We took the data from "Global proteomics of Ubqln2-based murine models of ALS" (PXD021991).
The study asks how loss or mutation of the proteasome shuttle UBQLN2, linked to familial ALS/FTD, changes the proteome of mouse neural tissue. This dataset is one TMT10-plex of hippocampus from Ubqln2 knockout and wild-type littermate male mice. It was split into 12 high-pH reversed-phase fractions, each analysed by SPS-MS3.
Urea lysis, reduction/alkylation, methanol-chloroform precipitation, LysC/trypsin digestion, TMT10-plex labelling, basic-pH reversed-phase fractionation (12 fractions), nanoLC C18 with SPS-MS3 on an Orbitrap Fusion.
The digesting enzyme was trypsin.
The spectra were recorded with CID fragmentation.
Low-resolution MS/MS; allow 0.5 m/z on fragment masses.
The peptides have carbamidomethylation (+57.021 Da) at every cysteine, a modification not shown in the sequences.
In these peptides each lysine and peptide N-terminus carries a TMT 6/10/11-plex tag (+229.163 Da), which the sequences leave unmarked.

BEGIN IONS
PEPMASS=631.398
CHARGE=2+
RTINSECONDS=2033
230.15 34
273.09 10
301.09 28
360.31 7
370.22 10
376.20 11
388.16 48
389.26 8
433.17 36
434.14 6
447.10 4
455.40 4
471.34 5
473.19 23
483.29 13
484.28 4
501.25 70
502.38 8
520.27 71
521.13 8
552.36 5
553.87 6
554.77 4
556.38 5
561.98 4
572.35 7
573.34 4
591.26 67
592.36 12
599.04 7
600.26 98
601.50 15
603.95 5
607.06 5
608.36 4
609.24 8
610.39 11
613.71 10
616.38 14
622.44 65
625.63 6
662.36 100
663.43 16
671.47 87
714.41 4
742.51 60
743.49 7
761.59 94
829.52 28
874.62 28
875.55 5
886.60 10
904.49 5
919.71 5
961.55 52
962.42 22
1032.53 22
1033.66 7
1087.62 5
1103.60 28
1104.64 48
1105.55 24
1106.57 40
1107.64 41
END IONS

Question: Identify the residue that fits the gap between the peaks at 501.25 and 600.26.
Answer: The interval measures 99.01 and matches valine (V), residue mass 99.07.

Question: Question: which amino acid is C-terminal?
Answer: The residue is lysine (K).

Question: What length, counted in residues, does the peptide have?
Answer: 9 residues in total.

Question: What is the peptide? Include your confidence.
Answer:
* ASIVAASGK | 99%

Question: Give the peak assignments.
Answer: y1 at 376.20, y2 at 433.17, y3 at 520.27, y4 at 591.26, y5 at 662.36, y6 at 761.59, y7 at 874.62, y8 at 961.55, b1 at 301.09, b2 at 388.16, b3 at 501.25, b4 at 600.26, b5 at 671.47, b6 at 742.51, b7 at 829.52, b8 at 886.60, b2-H2O at 370.22, b3-H2O at 483.29, a1 at 273.09, a2 at 360.31, a3 at 473.19, a4 at 572.35, a6 at 714.41, precursor-H2O^2 at 622.44, b2 iso1 at 389.26, y2 iso1 at 434.14, b3-H2O iso1 at 484.28, b3 iso1 at 502.38, y3 iso1 at 521.13, y4 iso1 at 592.36, y5 iso1 at 663.43, y7 iso1 at 875.55, y8 iso1 at 962.42